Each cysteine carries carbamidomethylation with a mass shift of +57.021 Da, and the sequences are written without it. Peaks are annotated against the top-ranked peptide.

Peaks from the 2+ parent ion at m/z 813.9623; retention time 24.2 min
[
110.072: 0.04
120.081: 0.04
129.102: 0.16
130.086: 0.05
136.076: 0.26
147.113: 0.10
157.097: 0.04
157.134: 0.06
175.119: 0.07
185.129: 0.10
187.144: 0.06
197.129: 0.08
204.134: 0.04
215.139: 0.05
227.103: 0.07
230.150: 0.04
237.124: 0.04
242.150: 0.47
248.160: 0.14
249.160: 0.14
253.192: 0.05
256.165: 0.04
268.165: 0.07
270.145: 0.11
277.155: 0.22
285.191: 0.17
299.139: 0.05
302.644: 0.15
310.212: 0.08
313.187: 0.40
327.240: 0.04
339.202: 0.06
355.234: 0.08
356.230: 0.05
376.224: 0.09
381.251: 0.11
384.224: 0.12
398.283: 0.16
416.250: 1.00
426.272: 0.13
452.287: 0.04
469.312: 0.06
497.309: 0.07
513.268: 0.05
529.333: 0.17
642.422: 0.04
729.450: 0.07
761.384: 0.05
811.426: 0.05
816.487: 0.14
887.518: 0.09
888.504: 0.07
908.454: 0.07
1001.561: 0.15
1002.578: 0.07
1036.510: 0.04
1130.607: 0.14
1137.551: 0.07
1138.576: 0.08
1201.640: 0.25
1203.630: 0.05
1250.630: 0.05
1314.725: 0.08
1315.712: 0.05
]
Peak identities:
- y1 +K, 147.113
- y2 +T, 248.160
- y4 +PA, 416.250
- y5 +L, 529.333
- y6 +I, 642.422
- y7 +S, 729.450
- y8 +S, 816.487
- y9 +A, 887.518
- y10 +N, 1001.561
- y11 +E, 1130.607
- y12 +A, 1201.640
- y13 +L, 1314.725
- b3 +AGL, 242.150
- b4 +A, 313.187
- b5 +L, 426.272
- b6 +A, 497.309
- b9 +ENA, 811.426
- y1-H2O, 129.102
- y1-NH3, 130.086
- y2-H2O, 230.150
- a4, 285.191
- a6, 469.312
- int LA-CO, 157.134
- int LA, 185.129
- int ALA, 256.165
- int PAT, 270.145
- int GLAL, 355.234
Ranked matches:
  AGLALAENASSILPATK, probability 99%
Monoisotopic mass: 1625.8988 Da
Mass error: +6.9 ppm
Share of listed intensity explained: 60%
Taxon: Brachypodium distachyon
Order not fixed by the main ion series: A1-L3, P14-A15

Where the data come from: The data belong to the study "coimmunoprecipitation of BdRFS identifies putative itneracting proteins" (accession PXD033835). Organism(s): Brachypodium distachyon. Co-IP eluates run briefly on 12.5% SDS-PAGE, excised as single band, reduced, alkylated, in-gel trypsin digested; nanoLC on C18 PepMap 25 cm, 30 min gradient; Q Exactive HF-X top-15 DDA with HCD. Recorded for this sample: material: leaf; health: healthy; extract: co-immunoprecipitation eluate, in-gel trypsin digest. Proteolytic enzyme: trypsin. Spectra were acquired by HCD fragmentation.